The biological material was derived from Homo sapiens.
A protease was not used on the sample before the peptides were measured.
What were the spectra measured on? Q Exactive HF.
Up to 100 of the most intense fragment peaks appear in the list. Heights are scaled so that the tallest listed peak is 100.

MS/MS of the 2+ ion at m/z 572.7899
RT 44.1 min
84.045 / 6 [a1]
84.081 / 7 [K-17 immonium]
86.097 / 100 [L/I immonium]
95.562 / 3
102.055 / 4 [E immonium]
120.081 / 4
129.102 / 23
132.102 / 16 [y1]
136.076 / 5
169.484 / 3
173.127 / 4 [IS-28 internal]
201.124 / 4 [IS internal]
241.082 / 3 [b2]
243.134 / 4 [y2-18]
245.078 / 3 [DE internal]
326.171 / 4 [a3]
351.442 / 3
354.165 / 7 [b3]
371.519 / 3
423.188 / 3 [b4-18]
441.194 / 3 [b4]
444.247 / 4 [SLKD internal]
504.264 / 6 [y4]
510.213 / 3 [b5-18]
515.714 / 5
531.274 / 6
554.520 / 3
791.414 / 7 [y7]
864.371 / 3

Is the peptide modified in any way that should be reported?
Yes. To be listed: cyclisation to pyroglutamate on the N-terminus.

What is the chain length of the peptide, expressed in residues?
Residue count: 10.

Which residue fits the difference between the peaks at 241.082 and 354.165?
Delta = 113.083; match: leucine or isoleucine (L/I) (residue mass 113.084).

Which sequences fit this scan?
[Gln->pyro-Glu]-QEISSLKDEL
Assignment confidence: 99%